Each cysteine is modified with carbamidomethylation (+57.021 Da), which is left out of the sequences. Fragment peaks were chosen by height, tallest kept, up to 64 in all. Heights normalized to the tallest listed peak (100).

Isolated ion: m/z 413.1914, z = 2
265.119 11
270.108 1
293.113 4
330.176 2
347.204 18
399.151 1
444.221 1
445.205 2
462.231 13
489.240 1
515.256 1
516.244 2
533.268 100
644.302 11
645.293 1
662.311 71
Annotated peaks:
- y(3) +TAR, 347.204
- y(4) +D, 462.231
- y(5) +A, 533.268
- y(6) +E, 662.311
- b(2) +YE, 293.113
- y(3)-NH3, 330.176
- y(4)-H2O, 444.221
- y(4)-NH3, 445.205
- y(5)-H2O, 515.256
- y(5)-NH3, 516.244
- y(6)-H2O, 644.302
- a(2), 265.119
Potential peptides:
- YEADTAR: 99%
Elemental formula: C34H52N10O14; Explained intensity: 98%; Bond coverage: 4 of 6; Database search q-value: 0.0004; From protein: Internal (Core) protein (A0A6M4B765); Observed mass: 824.368 Da; Residues the ladder does not order: T5-R7

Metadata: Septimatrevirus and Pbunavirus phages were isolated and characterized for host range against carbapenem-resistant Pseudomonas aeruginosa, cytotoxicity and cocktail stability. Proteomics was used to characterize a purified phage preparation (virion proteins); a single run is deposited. For digestion, trypsin was used. The peptides were measured on timsTOF HT.